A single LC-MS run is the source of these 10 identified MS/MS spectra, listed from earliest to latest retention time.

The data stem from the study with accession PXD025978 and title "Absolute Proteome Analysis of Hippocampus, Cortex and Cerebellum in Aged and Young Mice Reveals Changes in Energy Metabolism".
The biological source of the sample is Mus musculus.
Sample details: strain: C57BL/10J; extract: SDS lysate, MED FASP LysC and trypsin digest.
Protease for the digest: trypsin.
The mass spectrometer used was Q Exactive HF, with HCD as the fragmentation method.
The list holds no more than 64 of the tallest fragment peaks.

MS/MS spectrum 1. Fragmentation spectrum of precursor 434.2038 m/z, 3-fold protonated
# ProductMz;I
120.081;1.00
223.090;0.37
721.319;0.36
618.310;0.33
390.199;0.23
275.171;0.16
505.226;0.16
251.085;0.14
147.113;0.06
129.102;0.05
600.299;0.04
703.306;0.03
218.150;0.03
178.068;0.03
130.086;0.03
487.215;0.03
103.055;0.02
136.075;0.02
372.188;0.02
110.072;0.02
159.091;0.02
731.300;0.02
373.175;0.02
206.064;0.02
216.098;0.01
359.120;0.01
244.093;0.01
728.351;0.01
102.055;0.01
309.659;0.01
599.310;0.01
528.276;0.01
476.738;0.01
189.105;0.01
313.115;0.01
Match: NESELEAHLCR (prob. 0.90)
Peaks accounted for:
Imm-H	110.072
a2	216.098
b2	244.093
y6	728.351
Imm-E	102.055
y5	599.310
y4	528.276
y8-18^2+	476.738
b3-18	313.115

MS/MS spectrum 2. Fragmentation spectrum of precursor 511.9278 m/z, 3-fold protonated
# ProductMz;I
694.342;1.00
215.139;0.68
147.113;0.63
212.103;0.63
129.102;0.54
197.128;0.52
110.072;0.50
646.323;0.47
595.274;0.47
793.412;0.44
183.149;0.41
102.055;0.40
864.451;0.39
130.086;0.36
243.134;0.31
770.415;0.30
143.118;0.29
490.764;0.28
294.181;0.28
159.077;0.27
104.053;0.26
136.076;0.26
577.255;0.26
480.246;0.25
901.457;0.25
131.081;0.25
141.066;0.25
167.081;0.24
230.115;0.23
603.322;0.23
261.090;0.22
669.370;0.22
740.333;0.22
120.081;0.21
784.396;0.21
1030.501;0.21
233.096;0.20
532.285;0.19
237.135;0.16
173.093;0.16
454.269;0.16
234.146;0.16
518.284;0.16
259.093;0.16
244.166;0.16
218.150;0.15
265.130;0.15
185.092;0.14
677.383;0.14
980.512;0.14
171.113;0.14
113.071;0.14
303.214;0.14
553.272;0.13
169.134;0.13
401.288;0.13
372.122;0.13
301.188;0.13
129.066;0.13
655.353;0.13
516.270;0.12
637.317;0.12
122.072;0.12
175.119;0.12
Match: EISVRANTENWSK (prob. 0.90)
Peaks accounted for:
a2	215.139
y1	147.113
y1-18	129.102
y11^2+	646.323
a1	102.055
y1-17	130.086
b2	243.134
b7	770.415
y2	234.146
y9^2+	553.272
y11-18^2+	637.317

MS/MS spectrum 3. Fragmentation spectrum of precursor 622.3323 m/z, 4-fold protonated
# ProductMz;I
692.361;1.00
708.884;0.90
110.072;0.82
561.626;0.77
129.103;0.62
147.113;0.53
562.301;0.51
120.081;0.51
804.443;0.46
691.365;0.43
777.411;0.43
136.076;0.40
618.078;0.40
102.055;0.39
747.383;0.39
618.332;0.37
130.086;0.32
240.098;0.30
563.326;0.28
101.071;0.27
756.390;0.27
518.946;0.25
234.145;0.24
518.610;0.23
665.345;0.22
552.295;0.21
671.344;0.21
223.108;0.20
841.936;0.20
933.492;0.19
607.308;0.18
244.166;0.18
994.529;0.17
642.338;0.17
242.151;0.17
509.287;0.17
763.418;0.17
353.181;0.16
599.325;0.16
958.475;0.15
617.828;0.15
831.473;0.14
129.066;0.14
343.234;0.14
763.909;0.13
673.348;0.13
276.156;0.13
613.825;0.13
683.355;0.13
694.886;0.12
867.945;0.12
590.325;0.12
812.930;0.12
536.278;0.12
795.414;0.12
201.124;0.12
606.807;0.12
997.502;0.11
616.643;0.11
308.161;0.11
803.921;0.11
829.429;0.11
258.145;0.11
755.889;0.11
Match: TQIERLRLDYQHEIESLQSK (prob. 0.90)
Peaks accounted for:
b11^2+	708.884
Imm-H	110.072
b13^3+	561.626
y1-18	129.103
y1	147.113
y7	804.443
y6	691.365
b12^2+	777.411
Imm-Y	136.076
p-17^4+	618.078
Imm-E	102.055
p-17^4+ isotope	618.332
y1-17	130.086
b9^2+	563.326
Imm-Q	101.071
b12^3+ isotope	518.946
y2	234.145
b12^3+	518.610
b16^3+	671.344
b13^2+	841.936
y8	933.492
b15^3+	642.338
internal-QI	242.151
b14^3+	599.325
p-18^4+	617.828
y6-18	673.348
internal-SL	201.124
b16-18^2+	997.502

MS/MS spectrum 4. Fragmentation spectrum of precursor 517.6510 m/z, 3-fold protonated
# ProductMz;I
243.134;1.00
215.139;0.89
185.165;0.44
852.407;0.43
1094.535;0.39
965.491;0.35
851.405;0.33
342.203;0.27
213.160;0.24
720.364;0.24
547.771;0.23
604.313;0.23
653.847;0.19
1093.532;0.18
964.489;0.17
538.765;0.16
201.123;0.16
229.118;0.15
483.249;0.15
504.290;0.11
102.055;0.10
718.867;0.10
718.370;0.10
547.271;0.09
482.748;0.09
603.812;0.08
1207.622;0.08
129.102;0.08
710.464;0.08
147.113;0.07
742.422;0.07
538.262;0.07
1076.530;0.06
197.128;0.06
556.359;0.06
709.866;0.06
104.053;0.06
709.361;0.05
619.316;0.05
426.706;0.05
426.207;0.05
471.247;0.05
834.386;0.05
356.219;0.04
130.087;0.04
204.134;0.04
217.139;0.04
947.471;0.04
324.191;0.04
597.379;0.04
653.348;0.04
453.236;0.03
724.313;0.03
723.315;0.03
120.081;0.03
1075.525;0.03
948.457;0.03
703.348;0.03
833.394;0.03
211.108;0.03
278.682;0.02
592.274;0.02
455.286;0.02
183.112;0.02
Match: DVRILLVGEPRVGK (prob. 0.90)
Peaks accounted for:
Imm-E	102.055
y1-18	129.102
b6	710.464
y1	147.113
y7	742.422
y5	556.359
y1-17	130.087
y2	204.134
b5	597.379
y5^2+	278.682

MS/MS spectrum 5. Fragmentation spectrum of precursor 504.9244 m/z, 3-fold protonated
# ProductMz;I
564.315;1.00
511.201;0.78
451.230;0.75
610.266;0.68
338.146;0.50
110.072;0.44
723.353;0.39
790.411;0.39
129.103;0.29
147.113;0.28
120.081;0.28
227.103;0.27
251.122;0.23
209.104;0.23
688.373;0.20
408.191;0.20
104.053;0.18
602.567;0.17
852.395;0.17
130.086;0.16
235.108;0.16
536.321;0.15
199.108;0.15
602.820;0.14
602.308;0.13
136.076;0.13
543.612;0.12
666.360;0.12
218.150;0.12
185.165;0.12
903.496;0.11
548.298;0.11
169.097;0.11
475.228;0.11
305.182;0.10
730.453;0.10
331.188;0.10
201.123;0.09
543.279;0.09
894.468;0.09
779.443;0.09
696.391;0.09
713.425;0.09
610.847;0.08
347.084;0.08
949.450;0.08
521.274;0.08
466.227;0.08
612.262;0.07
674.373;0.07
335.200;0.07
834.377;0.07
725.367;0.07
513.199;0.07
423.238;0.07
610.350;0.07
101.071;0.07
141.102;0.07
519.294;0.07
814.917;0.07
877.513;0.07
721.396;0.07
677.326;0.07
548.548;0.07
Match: AHEILPELVCCSAK (prob. 0.99)
Peaks accounted for:
b5	564.315
y5	511.201
b4	451.230
y6	610.266
b3	338.146
Imm-H	110.072
y7	723.353
b7	790.411
y1-18	129.103
y1	147.113
internal-PE	227.103
b2	209.104
y4	408.191
y8	852.395
y1-17	130.086
a5	536.321
internal-PE-28	199.108
y2	218.150
b8	903.496
y9^2+	475.228
y3	305.182
b6^2+	331.188
y2-17	201.123
y9	949.450
y9-18^2+	466.227
a4	423.238

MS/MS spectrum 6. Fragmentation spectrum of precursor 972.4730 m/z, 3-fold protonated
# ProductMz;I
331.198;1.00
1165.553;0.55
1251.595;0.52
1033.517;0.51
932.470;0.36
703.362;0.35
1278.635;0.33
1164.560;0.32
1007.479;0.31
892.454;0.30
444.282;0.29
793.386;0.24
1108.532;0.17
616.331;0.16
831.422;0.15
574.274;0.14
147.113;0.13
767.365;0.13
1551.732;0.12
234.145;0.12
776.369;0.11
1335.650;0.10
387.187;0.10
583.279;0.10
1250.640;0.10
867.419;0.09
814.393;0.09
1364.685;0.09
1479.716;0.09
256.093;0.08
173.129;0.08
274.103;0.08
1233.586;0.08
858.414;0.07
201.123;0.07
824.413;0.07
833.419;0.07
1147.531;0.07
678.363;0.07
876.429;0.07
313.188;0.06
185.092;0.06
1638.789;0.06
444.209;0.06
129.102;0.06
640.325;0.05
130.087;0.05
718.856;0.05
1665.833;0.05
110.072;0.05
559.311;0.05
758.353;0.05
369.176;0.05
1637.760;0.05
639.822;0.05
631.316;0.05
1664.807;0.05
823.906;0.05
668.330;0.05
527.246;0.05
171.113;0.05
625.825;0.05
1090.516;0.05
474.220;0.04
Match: SLGRYTDVDTGLGTDLSMTTQSGDLPSK (prob. 0.99)
Peaks accounted for:
y3	331.198
b11	1165.553
y12	1251.595
y10	1033.517
y9	932.470
y7	703.362
b12	1278.635
y11	1164.560
b9	1007.479
b8	892.454
y4	444.282
b7	793.386
b10	1108.532
y6	616.331
y8	831.422
b11-18^2+	574.274
y1	147.113
b15-18^2+	767.365
b15	1551.732
y2	234.145
b15^2+	776.369
b13	1335.650
internal-DTGL	387.187
b11^2+	583.279
a12	1250.640
b17-18^2+	867.419
y8-17	814.393
y13	1364.685
y14	1479.716
internal-DTG-18	256.093
a2	173.129
internal-DTG	274.103
y12-18	1233.586
b2	201.123
b16-18^2+ isotope	824.413
b11-18	1147.531
b6	678.363
b17^2+	876.429
y3-18	313.188
internal-PS	185.092
y1-18	129.102
b12^2+ isotope	640.325
y1-17	130.087
b14^2+	718.856
y5	559.311
y16	1637.760
b12^2+	639.822
b16	1664.807
b16-18^2+	823.906
b13^2+	668.330
internal-LG	171.113
b10-18	1090.516

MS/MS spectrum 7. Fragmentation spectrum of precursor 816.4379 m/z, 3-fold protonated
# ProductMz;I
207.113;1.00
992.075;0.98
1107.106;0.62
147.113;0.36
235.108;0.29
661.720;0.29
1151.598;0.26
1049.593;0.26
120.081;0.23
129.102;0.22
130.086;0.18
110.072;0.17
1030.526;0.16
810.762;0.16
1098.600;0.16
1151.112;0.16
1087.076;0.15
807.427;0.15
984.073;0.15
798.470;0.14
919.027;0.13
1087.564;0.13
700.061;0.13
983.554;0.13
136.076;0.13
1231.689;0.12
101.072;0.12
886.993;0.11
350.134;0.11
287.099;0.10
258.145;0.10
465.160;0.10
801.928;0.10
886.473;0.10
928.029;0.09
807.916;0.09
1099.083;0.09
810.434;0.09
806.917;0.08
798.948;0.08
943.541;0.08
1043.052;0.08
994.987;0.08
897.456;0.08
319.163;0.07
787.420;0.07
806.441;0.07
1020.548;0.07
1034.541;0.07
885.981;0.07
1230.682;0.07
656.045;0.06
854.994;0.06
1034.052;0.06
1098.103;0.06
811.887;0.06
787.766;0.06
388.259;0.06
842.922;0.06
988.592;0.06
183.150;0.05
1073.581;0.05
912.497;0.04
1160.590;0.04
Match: SFDDPIVQTERIRLPYELQK (prob. 0.90)
Peaks accounted for:
a2	207.113
y16^2+	992.075
y18^2+	1107.106
y1	147.113
b2	235.108
y17^2+	1049.593
Imm-F	120.081
y1-18	129.102
y1-17	130.086
b17^2+	1030.526
p-17^3+	810.762
y18-17^2+	1098.600
b19^2+	1151.112
b18^2+	1087.076
y17^3+	700.061
y16-17^2+	983.554
Imm-Y	136.076
Imm-Q	101.072
y14^2+	886.993
b3	350.134
y2-17	258.145
b4	465.160
p-18^3+	810.434
y15^2+	943.541
y19^3+	787.420
y18-18^2+	1098.103
y3	388.259

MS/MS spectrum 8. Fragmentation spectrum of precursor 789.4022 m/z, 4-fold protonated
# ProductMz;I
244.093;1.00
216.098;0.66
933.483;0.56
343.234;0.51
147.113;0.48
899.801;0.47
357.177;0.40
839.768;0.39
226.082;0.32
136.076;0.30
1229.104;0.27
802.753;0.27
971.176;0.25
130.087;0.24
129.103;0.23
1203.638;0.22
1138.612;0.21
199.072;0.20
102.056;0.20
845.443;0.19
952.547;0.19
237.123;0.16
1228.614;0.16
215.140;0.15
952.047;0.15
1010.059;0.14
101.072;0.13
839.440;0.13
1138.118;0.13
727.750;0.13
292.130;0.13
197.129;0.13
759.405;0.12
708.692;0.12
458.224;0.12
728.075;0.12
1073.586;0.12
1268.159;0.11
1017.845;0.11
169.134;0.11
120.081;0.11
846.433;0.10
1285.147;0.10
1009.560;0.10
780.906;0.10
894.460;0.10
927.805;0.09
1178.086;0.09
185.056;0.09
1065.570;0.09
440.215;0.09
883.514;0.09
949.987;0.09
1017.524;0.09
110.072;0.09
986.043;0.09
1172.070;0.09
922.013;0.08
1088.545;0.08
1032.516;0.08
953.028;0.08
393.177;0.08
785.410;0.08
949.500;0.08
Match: NELTYQMEQDHNLQSVLQERELLPVK (prob. 0.90)
Peaks accounted for:
b2	244.093
a2	216.098
y23^3+	933.483
y3	343.234
y1	147.113
y22^3+	899.801
b3	357.177
b2-18	226.082
Imm-Y	136.076
y20^3+	802.753
y24^3+	971.176
y1-17	130.087
y1-18	129.103
y20^2+	1203.638
y19^2+ isotope	1138.612
Imm-E	102.056
y21^3+	845.443
y16^2+ isotope	952.547
internal-LT	215.140
y16^2+	952.047
y17^2+ isotope	1010.059
Imm-Q	101.072
y19^2+	1138.118
internal-YQ	292.130
internal-PV	197.129
b4	458.224
y18^2+	1073.586
internal-PV-28	169.134
y17^2+	1009.560
b4-18	440.215
y15^2+	883.514
Imm-H	110.072
internal-TYQ	393.177

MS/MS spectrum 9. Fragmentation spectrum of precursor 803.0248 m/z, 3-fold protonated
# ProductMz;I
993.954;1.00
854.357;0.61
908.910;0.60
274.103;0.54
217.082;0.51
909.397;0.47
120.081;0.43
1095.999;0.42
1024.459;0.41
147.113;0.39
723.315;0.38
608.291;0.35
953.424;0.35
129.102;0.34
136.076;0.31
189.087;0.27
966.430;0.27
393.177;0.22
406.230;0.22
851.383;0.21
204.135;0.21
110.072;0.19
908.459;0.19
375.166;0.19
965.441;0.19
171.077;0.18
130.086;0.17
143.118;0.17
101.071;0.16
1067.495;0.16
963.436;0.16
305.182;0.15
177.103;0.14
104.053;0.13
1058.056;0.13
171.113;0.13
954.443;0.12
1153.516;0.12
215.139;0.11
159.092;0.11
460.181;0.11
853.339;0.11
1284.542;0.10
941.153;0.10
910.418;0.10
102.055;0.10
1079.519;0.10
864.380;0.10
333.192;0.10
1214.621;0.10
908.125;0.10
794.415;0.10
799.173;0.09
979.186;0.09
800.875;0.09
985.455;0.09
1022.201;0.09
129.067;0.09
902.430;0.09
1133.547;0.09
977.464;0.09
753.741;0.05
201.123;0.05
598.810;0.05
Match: TDGFGIDTCRSMVAVMDSDTTGK (prob. 0.99)
Peaks accounted for:
y19^2+	993.954
y8	854.357
y17^2+	908.910
b3	274.103
b2	217.082
Imm-F	120.081
y21^2+	1095.999
y10	1024.459
y1	147.113
y7	723.315
y6	608.291
y9	953.424
y1-18	129.102
a2	189.087
y4	406.230
y16^2+	851.383
y2	204.135
y18^2+	965.441
y1-17	130.086
internal-GI-28	143.118
y20^2+	1067.495
y3	305.182
Imm-M	104.053
internal-GI	171.113
b5-18	460.181
b12	1284.542

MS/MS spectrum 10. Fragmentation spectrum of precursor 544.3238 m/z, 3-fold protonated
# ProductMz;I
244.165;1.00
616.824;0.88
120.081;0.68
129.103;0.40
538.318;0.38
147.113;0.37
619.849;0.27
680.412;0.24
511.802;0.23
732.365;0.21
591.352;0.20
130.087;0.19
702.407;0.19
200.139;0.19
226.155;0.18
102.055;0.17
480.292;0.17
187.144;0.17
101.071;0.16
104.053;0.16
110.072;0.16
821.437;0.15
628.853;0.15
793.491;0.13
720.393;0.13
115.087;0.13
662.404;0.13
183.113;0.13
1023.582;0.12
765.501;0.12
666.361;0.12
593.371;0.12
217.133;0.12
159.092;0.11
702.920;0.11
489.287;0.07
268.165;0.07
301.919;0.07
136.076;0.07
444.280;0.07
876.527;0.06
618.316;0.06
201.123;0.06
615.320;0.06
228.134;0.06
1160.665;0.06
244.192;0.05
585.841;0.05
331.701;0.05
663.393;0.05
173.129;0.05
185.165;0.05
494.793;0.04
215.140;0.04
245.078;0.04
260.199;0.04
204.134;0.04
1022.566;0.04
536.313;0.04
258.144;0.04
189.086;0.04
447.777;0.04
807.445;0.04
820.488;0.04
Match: QVLRLSLTEFSLPK (prob. 0.99)
Peaks accounted for:
y2	244.165
Imm-F	120.081
y1-18	129.103
p-18^3+	538.318
y1	147.113
b6-17	680.412
b9-18^2+	511.802
y5	591.352
y1-17	130.087
y12^2+	702.407
a2	200.139
y2-18	226.155
Imm-E	102.055
b4-17	480.292
internal-LT-28	187.144
a1	101.071
y7	821.437
b11-18^2+	628.853
b7-17	793.491
y6	720.393
internal-LS-18	183.113
b9-17	1023.582
b5-17	593.371
y4	444.280
internal-LS	201.123
b2	228.134
internal-LS-28	173.129
internal-LT	215.140
b8-17^2+	447.777